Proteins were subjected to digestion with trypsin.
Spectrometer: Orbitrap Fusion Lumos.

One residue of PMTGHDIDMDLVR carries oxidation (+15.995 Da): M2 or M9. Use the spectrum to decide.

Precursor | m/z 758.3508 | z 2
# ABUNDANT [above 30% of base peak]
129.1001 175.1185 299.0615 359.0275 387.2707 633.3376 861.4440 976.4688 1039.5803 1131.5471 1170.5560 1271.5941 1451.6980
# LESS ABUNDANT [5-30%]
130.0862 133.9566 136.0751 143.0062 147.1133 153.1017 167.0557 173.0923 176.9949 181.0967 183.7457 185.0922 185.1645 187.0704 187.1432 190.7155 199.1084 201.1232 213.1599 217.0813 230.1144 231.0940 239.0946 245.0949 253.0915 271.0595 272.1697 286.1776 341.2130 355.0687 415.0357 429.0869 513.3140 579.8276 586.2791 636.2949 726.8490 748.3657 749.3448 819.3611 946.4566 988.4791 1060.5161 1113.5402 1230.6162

It sits on M2: PM[Oxidation]TGHDIDMDLVR. The ion evidence from y7 at 861.4440, y8 at 976.4688 and y10 at 1170.5560 matches a modified M2 and not a modification on M9.

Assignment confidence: almost certain
Assignments:
mz,ion
175.1185,y1
181.0967,b2-CH4SO
245.0949,b2
387.2707,y3
633.3376,y5
748.3657,y6
749.3448,p-H2O^2
819.3611,b8-CH4SO
861.4440,y7
976.4688,y8
1113.5402,y9
1170.5560,y10
1271.5941,y11